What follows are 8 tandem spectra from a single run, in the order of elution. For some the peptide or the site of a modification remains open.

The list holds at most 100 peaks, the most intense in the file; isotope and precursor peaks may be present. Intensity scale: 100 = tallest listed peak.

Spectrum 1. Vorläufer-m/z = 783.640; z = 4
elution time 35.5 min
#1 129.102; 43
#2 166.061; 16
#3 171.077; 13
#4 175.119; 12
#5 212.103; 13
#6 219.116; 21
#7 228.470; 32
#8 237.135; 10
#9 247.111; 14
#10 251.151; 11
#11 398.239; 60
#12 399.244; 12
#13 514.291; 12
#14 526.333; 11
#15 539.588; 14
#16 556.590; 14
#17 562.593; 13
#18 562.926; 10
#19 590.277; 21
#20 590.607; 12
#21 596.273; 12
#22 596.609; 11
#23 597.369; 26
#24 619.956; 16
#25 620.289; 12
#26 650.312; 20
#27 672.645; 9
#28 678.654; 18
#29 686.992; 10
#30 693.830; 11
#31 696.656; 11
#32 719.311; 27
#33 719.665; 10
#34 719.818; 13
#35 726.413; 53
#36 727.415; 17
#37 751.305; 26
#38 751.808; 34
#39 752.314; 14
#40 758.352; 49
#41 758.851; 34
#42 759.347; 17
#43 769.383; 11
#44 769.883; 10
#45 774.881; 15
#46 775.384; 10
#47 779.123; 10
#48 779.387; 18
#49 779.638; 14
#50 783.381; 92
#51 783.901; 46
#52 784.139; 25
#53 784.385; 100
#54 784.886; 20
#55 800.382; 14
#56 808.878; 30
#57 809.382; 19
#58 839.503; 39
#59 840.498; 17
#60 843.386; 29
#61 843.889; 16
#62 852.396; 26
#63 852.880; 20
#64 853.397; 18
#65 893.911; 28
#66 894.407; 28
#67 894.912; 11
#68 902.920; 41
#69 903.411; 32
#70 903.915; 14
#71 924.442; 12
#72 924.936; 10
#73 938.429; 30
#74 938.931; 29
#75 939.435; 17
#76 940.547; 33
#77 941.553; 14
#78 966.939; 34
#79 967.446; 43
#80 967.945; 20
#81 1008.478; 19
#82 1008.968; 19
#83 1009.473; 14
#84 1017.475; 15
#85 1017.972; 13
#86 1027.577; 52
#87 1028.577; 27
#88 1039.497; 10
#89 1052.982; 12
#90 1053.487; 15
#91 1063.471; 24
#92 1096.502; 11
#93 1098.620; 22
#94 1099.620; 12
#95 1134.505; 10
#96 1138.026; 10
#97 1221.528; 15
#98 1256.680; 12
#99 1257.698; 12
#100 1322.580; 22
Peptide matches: {"QDRNQRPSSMVSETSTAGTASTLEAKPGPK": 0.99}
Theoretical neutral mass: 3130.5313 Da
Backbone bonds with an ion: 16 of 29
Measured neutral mass: 3130.531 Da
Peak labels: 129.102 (y1-18) | 398.239 (y4) | 399.244 (y4 iso1) | 514.291 (y10(2+)) | 526.333 (y5) | 539.588 (b14(3+)) | 597.369 (y6) | 650.312 (b11(2+)) | 678.654 (b19(3+)) | 693.830 (b12(2+)) | 726.413 (y7) | 727.415 (y7 iso1) | 758.352 (b13(2+)) | 758.851 (b13(2+) iso1) | 759.347 (b13(2+) iso2) | 779.123 (precursor-18(4+)) | 779.387 (precursor-17(4+)) | 779.638 (precursor-17(4+) iso1) | 808.878 (b14(2+)) | 809.382 (b14(2+) iso1) | 839.503 (y8) | 843.386 (b15-18(2+)) | 843.889 (b15-18(2+) iso1) | 852.396 (b15(2+)) | 893.911 (b16-18(2+)) | 894.407 (b16-18(2+) iso1) | 894.912 (b16-18(2+) iso2) | 902.920 (b16(2+)) | 938.429 (b17(2+)) | 938.931 (b17(2+) iso1) | 939.435 (b17(2+) iso2) | 940.547 (y9) | 941.553 (y9 iso1) | 966.939 (b18(2+)) | 967.446 (b18(2+) iso1) | 967.945 (b18(2+) iso2) | 1008.478 (b19-18(2+)) | 1017.475 (b19(2+)) | 1017.972 (b19(2+) iso1) | 1027.577 (y10) | 1028.577 (y10 iso1) | 1052.982 (b20(2+)) | 1053.487 (b20(2+) iso1) | 1096.502 (b21(2+)) | 1098.620 (y11) | 1099.620 (y11 iso1) | 1138.026 (b22-18(2+)) | 1256.680 (y13)

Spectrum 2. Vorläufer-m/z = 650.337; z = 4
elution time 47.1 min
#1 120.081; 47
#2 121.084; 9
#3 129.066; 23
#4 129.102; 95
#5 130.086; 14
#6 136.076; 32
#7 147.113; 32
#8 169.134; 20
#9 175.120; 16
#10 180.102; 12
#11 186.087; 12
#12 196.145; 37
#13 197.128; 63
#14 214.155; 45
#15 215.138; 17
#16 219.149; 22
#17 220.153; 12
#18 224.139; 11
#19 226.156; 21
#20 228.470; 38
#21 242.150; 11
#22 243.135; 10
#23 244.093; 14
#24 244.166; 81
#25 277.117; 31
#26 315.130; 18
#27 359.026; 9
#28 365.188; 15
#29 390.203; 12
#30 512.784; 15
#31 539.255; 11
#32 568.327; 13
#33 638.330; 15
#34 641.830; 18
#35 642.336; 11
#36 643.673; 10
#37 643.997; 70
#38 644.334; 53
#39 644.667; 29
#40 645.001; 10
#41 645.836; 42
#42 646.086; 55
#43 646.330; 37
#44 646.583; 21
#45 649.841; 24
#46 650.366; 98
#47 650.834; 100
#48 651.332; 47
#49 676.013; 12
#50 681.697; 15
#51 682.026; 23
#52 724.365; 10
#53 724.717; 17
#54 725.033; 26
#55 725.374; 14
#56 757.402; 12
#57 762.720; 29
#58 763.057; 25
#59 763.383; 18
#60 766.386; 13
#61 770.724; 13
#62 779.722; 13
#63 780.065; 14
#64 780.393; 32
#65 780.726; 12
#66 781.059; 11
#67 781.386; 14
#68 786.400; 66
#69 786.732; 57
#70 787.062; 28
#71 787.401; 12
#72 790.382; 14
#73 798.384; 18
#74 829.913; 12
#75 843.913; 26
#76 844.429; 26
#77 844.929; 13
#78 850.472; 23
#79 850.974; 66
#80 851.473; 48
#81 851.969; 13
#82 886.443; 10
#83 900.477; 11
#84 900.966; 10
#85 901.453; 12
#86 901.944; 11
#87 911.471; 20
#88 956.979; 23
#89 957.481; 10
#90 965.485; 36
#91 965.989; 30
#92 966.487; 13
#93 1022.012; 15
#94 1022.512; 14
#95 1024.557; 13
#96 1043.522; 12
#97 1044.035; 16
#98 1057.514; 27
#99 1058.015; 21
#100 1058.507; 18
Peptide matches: {"QIANEIPVSSNRRDEYGLPSQPK": 0.90}
Theoretical neutral mass: 2597.3198 Da
Backbone bonds with an ion: 9 of 22
Measured neutral mass: 2597.319 Da
Peak labels: 129.102 (y1-18) | 130.086 (y1-17) | 136.076 (Imm-Y) | 147.113 (y1) | 214.155 (a2) | 224.139 (b2-18) | 226.156 (y2-18) | 242.150 (b2) | 244.166 (y2) | 315.130 (int(ANE)) | 539.255 (b5-17) | 643.997 (b17(3+)) | 644.334 (b17(3+) iso1) | 644.667 (b17(3+) iso2) | 645.001 (b17(3+) iso3) | 645.836 (precursor-18(4+)) | 646.086 (precursor-17(4+)) | 681.697 (y18(3+)) | 682.026 (y18(3+) iso1) | 724.717 (y19(3+)) | 762.720 (y20(3+)) | 763.057 (y20(3+) iso1) | 780.393 (y13(2+)) | 786.400 (y21(3+)) | 786.732 (y21(3+) iso1) | 787.062 (y21(3+) iso2) | 787.401 (y21(3+) iso3) | 956.979 (b17-17(2+)) | 957.481 (b17-17(2+) iso1) | 965.485 (b17(2+)) | 965.989 (b17(2+) iso1) | 966.487 (b17(2+) iso2) | 1022.012 (b18(2+)) | 1022.512 (b18(2+) iso1)

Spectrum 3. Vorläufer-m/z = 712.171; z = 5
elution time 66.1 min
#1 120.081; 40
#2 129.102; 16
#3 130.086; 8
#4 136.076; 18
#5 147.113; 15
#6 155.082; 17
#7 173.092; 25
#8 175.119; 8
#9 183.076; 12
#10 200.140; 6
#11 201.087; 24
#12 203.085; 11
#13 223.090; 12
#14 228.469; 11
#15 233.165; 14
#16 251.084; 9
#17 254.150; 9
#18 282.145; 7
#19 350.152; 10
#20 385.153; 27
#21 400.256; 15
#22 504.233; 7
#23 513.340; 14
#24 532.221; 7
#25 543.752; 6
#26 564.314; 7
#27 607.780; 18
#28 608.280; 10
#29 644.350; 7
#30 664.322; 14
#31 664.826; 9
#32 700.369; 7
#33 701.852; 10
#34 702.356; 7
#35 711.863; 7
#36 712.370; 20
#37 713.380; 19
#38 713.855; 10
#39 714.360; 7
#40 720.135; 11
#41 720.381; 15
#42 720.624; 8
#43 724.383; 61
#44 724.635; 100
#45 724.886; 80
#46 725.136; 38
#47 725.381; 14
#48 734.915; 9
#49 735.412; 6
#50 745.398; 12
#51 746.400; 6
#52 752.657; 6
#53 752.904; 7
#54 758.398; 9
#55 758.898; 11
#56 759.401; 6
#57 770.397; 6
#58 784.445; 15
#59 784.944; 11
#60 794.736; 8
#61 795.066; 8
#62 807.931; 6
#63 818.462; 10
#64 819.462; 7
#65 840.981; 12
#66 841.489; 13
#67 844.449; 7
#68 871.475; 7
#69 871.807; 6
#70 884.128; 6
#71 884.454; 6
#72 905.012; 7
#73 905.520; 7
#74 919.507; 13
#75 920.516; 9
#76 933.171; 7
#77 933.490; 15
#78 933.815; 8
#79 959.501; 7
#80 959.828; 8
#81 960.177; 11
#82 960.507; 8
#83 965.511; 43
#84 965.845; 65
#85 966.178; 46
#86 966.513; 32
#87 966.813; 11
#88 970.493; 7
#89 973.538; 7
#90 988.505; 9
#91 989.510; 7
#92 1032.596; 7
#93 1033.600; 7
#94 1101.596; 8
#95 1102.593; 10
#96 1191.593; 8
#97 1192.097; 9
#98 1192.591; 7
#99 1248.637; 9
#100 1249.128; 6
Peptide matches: {"EAVCFIPGEGHTLQEHQIVLVEGGRTQDLPGVK": 0.99}
Theoretical neutral mass: 3555.8144 Da
Backbone bonds with an ion: 12 of 32
Measured neutral mass: 3555.819 Da
Peak labels: 120.081 (Imm-F) | 129.102 (y1-18) | 130.086 (y1-17) | 147.113 (y1) | 173.092 (a2) | 183.076 (b2-18) | 201.087 (b2) | 254.150 (int(PGV)) | 282.145 (b3-18) | 350.152 (int(VCF)) | 385.153 (b4-18) | 400.256 (y4) | 513.340 (y5) | 532.221 (b5-18) | 564.314 (y11(2+)) | 734.915 (y14(2+)) | 735.412 (y14(2+) iso1) | 784.445 (y15(2+)) | 784.944 (y15(2+) iso1) | 840.981 (y16(2+)) | 841.489 (y16(2+) iso1) | 905.012 (y17(2+)) | 905.520 (y17(2+) iso1) | 933.171 (y26(3+)) | 965.511 (y27(3+)) | 965.845 (y27(3+) iso1) | 966.178 (y27(3+) iso2) | 966.513 (y27(3+) iso3) | 973.538 (y18(2+))
Probable co-eluting peptide: STTLRVDQSILTGESVSVIK (3+), giving 818.462 (y8) | 919.507 (y9) | 988.505 (b9) | 1032.596 (y10) | 1101.596 (b10)

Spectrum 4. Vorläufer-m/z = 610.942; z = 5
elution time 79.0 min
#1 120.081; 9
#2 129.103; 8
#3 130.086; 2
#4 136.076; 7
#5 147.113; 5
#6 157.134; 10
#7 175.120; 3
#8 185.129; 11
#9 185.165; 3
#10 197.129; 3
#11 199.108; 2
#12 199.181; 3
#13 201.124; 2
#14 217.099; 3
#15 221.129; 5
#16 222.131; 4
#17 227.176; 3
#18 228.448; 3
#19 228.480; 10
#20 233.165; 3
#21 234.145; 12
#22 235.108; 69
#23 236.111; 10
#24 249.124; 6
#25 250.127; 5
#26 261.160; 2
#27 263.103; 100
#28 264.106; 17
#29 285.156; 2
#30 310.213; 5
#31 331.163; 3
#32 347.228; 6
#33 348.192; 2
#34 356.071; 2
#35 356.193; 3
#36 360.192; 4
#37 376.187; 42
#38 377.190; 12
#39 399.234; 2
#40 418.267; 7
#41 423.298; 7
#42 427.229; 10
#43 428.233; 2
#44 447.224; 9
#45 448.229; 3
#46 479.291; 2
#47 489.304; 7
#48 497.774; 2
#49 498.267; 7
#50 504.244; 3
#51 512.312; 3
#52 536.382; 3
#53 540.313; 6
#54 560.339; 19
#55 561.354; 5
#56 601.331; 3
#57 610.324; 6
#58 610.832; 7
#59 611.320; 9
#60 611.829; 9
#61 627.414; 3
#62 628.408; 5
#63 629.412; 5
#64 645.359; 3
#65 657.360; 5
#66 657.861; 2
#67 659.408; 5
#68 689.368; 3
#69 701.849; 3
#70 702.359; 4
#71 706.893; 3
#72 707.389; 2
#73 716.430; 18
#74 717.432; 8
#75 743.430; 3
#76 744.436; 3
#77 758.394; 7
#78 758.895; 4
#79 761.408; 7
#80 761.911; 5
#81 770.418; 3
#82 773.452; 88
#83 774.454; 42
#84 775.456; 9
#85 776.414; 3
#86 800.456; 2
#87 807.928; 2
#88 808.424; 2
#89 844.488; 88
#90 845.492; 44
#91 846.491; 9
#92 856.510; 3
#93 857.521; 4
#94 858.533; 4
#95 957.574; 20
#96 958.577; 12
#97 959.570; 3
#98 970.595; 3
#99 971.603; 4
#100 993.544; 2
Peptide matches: {"ALRGLVETAAHLGYSVVAINHIVDFKEK": 0.90}
Theoretical neutral mass: 3049.6713 Da
Backbone bonds with an ion: 6 of 27
Measured neutral mass: 3049.674 Da
Peak labels: 120.081 (Imm-F) | 129.103 (y1-18) | 130.086 (y1-17) | 136.076 (Imm-Y) | 147.113 (y1) | 157.134 (a2) | 185.129 (b2) | 645.359 (b13(2+)) | 657.360 (y11(2+)) | 657.861 (y11(2+) iso1) | 706.893 (y12(2+)) | 707.389 (y12(2+) iso1) | 761.408 (b15-18(2+)) | 761.911 (b15-18(2+) iso1) | 770.418 (b15(2+))
Probable co-eluting peptide: DFLAGGVAAAISK (2+), giving 234.145 (y2) | 263.103 (b2) | 347.228 (y3) | 376.187 (b3) | 418.267 (y4) | 447.224 (b4) | 489.304 (y5) | 504.244 (b5) | 560.339 (y6) | 659.408 (y7) | 716.430 (y8) | 773.452 (y9) | 844.488 (y10) | 957.574 (y11)

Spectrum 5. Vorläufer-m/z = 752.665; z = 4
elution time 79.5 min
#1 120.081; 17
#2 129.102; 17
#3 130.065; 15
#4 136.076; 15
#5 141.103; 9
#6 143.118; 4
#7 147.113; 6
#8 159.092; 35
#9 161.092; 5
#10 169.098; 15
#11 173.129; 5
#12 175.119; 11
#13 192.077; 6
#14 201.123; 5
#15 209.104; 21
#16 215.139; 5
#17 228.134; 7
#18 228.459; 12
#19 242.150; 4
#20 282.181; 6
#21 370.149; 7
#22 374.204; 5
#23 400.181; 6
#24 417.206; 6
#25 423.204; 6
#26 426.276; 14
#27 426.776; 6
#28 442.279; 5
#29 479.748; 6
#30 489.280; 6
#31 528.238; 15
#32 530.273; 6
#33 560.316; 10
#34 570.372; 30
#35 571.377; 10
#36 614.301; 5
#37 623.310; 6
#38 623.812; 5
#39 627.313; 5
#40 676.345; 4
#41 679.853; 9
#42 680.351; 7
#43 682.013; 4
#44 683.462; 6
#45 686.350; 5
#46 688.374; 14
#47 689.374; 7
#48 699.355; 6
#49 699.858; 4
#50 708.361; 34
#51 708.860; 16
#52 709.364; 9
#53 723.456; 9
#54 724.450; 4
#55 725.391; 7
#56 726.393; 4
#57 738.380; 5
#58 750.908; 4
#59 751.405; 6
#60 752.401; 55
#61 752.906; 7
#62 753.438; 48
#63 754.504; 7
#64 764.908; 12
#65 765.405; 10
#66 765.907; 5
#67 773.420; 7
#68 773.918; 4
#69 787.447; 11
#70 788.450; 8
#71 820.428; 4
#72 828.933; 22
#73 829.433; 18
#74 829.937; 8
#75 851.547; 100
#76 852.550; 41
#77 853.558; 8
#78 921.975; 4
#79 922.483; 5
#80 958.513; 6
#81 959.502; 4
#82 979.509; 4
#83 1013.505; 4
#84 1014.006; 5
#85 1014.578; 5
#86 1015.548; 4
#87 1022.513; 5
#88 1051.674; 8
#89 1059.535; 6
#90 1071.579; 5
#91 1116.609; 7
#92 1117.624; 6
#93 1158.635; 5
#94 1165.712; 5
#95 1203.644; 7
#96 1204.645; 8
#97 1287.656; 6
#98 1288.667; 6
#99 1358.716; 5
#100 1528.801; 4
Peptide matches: {"AHNGSLQHLTWLGLQWNSLPALPGIRK": 0.99}
Theoretical neutral mass: 3006.6304 Da
Backbone bonds with an ion: 17 of 26
Measured neutral mass: 3006.631 Da
Peak labels: 129.102 (y1-18) | 141.103 (int(PA-28)) | 147.113 (y1) | 159.092 (Imm-W) | 169.098 (int(PA)) | 173.129 (int(SL-28)) | 201.123 (int(SL)) | 209.104 (b2) | 215.139 (int(LT)) | 242.150 (int(LQ)) | 282.181 (int(LPA)) | 423.204 (b8(2+)) | 426.276 (y8(2+)) | 426.776 (y8(2+) iso1) | 479.748 (b9(2+)) | 530.273 (b10(2+)) | 570.372 (y5) | 571.377 (y5 iso1) | 614.301 (b11-18(2+)) | 623.310 (b11(2+)) | 623.812 (b11(2+) iso1) | 679.853 (b12(2+)) | 680.351 (b12(2+) iso1) | 682.013 (b18(3+)) | 683.462 (y6) | 699.355 (b13-18(2+)) | 699.858 (b13-18(2+) iso1) | 708.361 (b13(2+)) | 708.860 (b13(2+) iso1) | 709.364 (b13(2+) iso2) | 754.504 (y7) | 764.908 (b14(2+)) | 765.405 (b14(2+) iso1) | 765.907 (b14(2+) iso2) | 820.428 (b15-17(2+)) | 828.933 (b15(2+)) | 829.433 (b15(2+) iso1) | 829.937 (b15(2+) iso2) | 851.547 (y8) | 852.550 (y8 iso1) | 853.558 (y8 iso2) | 921.975 (b16(2+)) | 922.483 (b16(2+) iso1) | 1013.505 (b18-18(2+)) | 1014.006 (b18-18(2+) iso1) | 1022.513 (b18(2+)) | 1051.674 (y10) | 1059.535 (b10) | 1165.712 (y11) | 1287.656 (b24-18(2+)) | 1358.716 (b12) | 1528.801 (b14)

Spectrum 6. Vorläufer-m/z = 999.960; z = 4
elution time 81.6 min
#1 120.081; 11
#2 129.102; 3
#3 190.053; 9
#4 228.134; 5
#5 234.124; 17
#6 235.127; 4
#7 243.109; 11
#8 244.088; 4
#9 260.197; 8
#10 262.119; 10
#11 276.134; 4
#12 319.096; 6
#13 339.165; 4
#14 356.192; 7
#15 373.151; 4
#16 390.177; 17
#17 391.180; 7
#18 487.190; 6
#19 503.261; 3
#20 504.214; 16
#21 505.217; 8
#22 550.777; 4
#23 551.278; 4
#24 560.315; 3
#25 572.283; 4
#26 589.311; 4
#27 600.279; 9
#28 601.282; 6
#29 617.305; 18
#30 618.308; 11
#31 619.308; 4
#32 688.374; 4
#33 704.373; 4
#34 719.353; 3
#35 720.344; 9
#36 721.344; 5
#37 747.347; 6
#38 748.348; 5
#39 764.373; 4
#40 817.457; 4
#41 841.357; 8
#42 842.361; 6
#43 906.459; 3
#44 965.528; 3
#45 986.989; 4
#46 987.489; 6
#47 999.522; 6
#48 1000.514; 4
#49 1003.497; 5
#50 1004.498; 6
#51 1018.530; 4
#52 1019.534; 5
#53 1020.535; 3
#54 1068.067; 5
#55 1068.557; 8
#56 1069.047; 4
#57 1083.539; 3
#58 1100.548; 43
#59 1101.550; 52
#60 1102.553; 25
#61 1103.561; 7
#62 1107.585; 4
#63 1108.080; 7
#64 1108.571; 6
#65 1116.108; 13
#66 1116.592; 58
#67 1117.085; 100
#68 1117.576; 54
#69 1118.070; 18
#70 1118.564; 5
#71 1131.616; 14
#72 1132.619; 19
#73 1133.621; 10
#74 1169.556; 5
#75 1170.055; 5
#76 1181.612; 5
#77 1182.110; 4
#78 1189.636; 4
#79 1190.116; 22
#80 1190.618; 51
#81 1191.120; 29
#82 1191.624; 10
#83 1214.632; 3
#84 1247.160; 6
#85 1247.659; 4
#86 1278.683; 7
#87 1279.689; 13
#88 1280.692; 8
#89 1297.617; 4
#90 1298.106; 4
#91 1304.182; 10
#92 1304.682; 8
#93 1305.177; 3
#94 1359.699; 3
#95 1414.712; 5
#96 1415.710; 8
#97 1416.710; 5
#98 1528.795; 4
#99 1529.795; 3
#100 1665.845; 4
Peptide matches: {"[Acetyl]-M[Oxidation]EYPAPATVQAADGGAAGPYSSSELLEGQEPDGVRFDR": 0.60}
Measured neutral mass: 3995.811 Da
Peak labels: 120.081 (Imm-F) | 190.053 (b1) | 319.096 (b2) | 1169.556 (y21(2+)) | 1170.055 (y21(2+) iso1) | 1297.617 (y25(2+))
Probable co-eluting peptide: NFQNIFPPSATLHLSNIPPSVSEEDLK (3+), giving 260.197 (y2) | 262.119 (b2) | 390.177 (b3) | 617.305 (b5) | 720.344 (y6) | 764.373 (b6) | 1003.497 (y9) | 1100.548 (y10) | 1414.712 (y13)

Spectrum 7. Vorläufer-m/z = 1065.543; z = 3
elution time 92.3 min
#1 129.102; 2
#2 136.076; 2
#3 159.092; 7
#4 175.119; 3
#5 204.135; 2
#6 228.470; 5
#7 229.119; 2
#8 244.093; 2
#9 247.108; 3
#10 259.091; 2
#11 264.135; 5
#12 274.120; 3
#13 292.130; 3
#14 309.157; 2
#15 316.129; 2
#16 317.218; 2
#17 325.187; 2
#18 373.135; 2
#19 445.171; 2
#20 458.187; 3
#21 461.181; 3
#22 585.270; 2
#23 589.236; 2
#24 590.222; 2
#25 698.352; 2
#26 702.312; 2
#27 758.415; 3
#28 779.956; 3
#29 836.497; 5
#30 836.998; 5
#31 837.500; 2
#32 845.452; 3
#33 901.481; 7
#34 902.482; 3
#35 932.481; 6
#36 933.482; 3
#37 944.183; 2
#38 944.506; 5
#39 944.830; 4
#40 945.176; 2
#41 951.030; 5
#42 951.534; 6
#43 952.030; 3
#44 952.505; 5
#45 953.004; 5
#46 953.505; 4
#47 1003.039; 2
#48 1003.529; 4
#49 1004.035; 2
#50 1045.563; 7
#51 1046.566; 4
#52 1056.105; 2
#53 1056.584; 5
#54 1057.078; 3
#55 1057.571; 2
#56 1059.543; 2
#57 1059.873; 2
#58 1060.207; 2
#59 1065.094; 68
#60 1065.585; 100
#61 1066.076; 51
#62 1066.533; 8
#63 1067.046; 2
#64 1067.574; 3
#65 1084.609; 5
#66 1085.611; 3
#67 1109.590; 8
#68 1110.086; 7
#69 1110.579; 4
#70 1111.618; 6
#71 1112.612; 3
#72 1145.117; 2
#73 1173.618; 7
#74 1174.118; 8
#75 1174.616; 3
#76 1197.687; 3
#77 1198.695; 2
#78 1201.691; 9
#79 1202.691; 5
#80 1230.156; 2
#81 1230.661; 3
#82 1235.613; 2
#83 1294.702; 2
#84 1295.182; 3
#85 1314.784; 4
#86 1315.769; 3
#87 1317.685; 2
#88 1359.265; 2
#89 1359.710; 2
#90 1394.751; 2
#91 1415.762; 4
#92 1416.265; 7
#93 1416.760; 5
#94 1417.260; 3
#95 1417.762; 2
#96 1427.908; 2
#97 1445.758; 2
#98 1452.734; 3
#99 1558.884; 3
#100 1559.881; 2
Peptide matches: {"QYWEELGAPEALREQPWPLPVQMELGK": 0.99}
Theoretical neutral mass: 3193.5907 Da
Backbone bonds with an ion: 10 of 26
Measured neutral mass: 3193.607 Da
Peak labels: 129.102 (y1-18) | 136.076 (Imm-Y) | 159.092 (Imm-W) | 204.135 (y2) | 264.135 (a2) | 274.120 (b2-18) | 292.130 (b2) | 317.218 (y3) | 325.187 (int(PVQ)) | 445.171 (int(WEE)) | 461.181 (b3-17) | 585.270 (int(PVQME)) | 589.236 (b4-18) | 590.222 (b4-17) | 698.352 (int(PVQMEL)) | 901.481 (y8) | 902.482 (y8 iso1) | 952.505 (y16-17(2+)) | 953.004 (y16-17(2+) iso1) | 953.505 (y16-17(2+) iso2) | 1059.543 (precursor-18(3+)) | 1059.873 (precursor-18(3+) iso1) | 1060.207 (precursor-18(3+) iso2) | 1109.590 (y19(2+)) | 1110.086 (y19(2+) iso1) | 1110.579 (y19(2+) iso2) | 1111.618 (y10) | 1112.612 (y10 iso1) | 1145.117 (y20(2+)) | 1173.618 (y21(2+)) | 1174.118 (y21(2+) iso1) | 1174.616 (y21(2+) iso2) | 1230.156 (y22(2+)) | 1230.661 (y22(2+) iso1) | 1394.751 (y12)

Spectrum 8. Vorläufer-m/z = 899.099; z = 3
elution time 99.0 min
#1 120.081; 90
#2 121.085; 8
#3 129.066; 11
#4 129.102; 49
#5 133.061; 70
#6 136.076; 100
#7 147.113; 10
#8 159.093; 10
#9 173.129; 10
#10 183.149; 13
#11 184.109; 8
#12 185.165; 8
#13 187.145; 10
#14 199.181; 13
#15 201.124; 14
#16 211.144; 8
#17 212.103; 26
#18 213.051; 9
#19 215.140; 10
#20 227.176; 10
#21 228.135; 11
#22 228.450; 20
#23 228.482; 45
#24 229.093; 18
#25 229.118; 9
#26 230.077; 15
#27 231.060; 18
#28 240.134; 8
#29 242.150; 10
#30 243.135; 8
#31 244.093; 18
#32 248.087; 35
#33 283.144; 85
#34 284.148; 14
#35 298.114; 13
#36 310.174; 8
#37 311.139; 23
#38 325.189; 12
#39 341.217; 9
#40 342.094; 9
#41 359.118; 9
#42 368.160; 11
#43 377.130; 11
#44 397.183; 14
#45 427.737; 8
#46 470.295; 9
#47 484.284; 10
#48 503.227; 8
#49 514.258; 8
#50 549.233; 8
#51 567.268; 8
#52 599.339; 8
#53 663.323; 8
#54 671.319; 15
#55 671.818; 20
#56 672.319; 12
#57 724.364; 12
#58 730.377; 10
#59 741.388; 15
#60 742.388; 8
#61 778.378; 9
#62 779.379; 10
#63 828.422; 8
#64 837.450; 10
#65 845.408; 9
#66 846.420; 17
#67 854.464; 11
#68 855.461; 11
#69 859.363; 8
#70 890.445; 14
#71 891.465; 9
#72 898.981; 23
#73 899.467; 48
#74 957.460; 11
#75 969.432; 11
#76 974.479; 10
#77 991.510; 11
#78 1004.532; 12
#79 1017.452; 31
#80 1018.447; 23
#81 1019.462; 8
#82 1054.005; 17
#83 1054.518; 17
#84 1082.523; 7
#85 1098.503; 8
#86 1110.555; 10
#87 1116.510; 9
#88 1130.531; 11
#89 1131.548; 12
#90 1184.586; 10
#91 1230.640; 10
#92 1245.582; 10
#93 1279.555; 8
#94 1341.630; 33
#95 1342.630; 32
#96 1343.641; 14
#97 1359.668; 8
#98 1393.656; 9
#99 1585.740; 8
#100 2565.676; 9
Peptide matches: {"FYGYDNVKEYLESLQKELVEDN": 0.99}
Theoretical neutral mass: 2694.2701 Da
Backbone bonds with an ion: 11 of 21
Measured neutral mass: 2694.275 Da
Peak labels: 120.081 (Imm-F) | 121.085 (Imm-F iso1) | 133.061 (y1) | 136.076 (Imm-Y) | 230.077 (y2-18) | 231.060 (y2-17) | 248.087 (y2) | 283.144 (a2) | 284.148 (a2 iso1) | 311.139 (b2) | 359.118 (y3-18) | 368.160 (b3) | 377.130 (y3) | 470.295 (int(KELV)) | 846.420 (y7) | 859.363 (b7) | 957.460 (y8-17) | 974.479 (y8) | 1054.005 (b17(2+)) | 1110.555 (b18(2+)) | 1279.555 (b10)
Probable co-eluting peptide: NNSVVQVLLAAGADPNLGDDFSSVYK (3+), giving 147.113 (y1) | 229.093 (b2) | 310.174 (y2) | 514.258 (b5) | 730.377 (y6) | 741.388 (b7) | 845.408 (y7) | 1017.452 (y9) | 1130.531 (y10) | 1341.630 (y12)

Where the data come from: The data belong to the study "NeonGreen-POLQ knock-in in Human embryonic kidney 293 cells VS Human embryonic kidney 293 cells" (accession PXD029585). The specimen is from Homo sapiens. The proteins were cleaved with trypsin. Which instrument and fragmentation? Orbitrap Exploris 480 and HCD.